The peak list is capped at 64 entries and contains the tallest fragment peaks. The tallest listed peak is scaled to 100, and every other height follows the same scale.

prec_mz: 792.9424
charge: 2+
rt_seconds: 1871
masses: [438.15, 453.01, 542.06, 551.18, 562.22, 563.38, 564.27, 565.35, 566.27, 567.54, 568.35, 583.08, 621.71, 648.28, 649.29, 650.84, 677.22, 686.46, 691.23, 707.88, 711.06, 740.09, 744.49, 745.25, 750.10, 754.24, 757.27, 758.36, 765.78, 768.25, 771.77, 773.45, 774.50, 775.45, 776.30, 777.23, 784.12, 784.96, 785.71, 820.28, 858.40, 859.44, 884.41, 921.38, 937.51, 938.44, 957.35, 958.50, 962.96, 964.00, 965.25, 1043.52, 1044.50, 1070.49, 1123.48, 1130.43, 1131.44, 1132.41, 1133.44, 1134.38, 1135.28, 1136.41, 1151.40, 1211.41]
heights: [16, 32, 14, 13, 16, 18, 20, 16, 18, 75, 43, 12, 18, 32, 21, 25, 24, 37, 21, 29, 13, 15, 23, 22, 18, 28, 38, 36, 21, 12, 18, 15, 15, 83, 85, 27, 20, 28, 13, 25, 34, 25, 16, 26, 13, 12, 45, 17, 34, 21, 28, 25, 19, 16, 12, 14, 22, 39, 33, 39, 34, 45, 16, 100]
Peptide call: AVAANDGKPLPLYQK 0.90
Calculated mass: 1583.8671 Da; Precursor error: +2.0 ppm; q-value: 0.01; Observed mass: 1583.870 Da
Assignments: 438.15 y3; 542.06 b6; 551.18 y4; 648.28 y5; 707.88 y13^2; 744.49 y6-17; 784.12 parent-18^2; 858.40 y7; 937.51 b10; 1043.52 y9; 1044.50 y9 isotope

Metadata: Proteolysis: trypsin. Fragmentation was done with CID. Low-resolution MS/MS; allow 0.5 m/z on fragment masses.